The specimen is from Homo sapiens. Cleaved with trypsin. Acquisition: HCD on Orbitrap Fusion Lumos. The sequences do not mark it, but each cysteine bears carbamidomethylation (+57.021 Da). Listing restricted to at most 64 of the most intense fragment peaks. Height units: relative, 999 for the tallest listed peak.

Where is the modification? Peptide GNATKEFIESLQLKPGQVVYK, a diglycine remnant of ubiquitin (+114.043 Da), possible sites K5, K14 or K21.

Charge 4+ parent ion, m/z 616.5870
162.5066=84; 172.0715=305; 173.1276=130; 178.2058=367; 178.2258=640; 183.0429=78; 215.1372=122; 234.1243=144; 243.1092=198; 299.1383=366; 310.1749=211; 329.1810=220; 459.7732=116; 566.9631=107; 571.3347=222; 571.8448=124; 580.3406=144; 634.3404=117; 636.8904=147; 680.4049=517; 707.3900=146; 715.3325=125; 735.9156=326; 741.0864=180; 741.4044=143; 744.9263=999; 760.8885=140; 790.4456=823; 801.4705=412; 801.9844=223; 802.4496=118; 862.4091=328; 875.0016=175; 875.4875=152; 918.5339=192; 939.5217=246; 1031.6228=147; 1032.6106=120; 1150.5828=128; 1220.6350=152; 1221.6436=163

ion(s): y12(2+) at 680.4049, y13(2+) at 744.9263 and y14(2+) at 801.4705 | fits: K5 | does not fit: K14. When tested against y12(2+) at 680.4049, y13(2+) at 744.9263 and y7 at 790.4456, the placement at K5 holds and the placement at K21 does not. Answer: K5 (GNATK(gg)EFIESLQLKPGQVVYK).

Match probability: 99%
Assigned peaks: 172.07 -> b2 | 243.11 -> b3 | 310.17 -> y2 | 329.18 -> int. SLQ | 459.77 -> y8(2+) | 580.34 -> y10(2+) | 636.89 -> y11(2+) | 680.40 -> y12(2+) | 707.39 -> y17(3+) | 715.33 -> b6 | 735.92 -> y13-H2O(2+) | 741.09 -> y18(3+) | 744.93 -> y13(2+) | 790.45 -> y7 | 801.47 -> y14(2+) | 862.41 -> b7 | 875.00 -> y15(2+) | 918.53 -> y8 | 939.52 -> y16(2+) | 1031.62 -> y9 | 1150.58 -> b20-NH3(2+)